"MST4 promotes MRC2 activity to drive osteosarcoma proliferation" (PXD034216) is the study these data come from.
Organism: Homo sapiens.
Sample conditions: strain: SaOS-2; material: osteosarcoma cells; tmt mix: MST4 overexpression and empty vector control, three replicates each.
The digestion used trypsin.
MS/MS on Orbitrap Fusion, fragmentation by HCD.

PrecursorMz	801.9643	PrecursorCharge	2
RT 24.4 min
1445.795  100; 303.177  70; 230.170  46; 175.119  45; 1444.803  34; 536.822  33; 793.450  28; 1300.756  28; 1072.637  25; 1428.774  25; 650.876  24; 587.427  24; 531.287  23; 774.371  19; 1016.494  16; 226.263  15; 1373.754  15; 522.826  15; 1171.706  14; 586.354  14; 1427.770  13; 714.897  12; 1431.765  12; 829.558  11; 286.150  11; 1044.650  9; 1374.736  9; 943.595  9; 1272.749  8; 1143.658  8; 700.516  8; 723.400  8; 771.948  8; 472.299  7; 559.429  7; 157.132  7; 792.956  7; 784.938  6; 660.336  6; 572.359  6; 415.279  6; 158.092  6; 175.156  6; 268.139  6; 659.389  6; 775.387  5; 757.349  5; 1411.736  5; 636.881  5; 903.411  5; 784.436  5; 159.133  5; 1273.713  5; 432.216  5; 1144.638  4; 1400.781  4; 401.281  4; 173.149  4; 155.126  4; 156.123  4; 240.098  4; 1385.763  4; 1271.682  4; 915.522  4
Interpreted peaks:
m/z 158.092: y1-NH3
m/z 175.119: y1
m/z 230.170: tag ion
m/z 286.150: y2-NH3
m/z 303.177: y2
m/z 432.216: y3
m/z 472.299: b4++
m/z 531.287: y4
m/z 536.822: b5++
m/z 559.429: a1
m/z 586.354: b6++
m/z 587.427: b1
m/z 650.876: b7++
m/z 660.336: y5
m/z 700.516: b2
m/z 714.897: b8++
m/z 757.349: y6-NH3
m/z 774.371: y6
m/z 792.956: precursor-H2O++
m/z 793.450: precursor-NH3++
m/z 829.558: b3
m/z 903.411: y7
m/z 943.595: b4
m/z 1016.494: y8
m/z 1072.637: b5
m/z 1171.706: b6
m/z 1272.749: a7
m/z 1300.756: b7
Match: [+229.1629]-K[+229.1629]LENEVEQR
Est. probability: 99%
Other possibilities: n/a
Modified residues: a TMT 6/10/11-plex tag on the N-terminus and a TMT 6/10/11-plex tag on K1 | Formula: C63[13C]8H121N17[15N]2O22 | Precursor mass error: -0.1 ppm | Matched intensity: 57% | Source protein: Nucleoprotein TPR (TPR, P12270) | Location: 854-862 | Organism: Homo sapiens | Observed mass: 1601.914 Da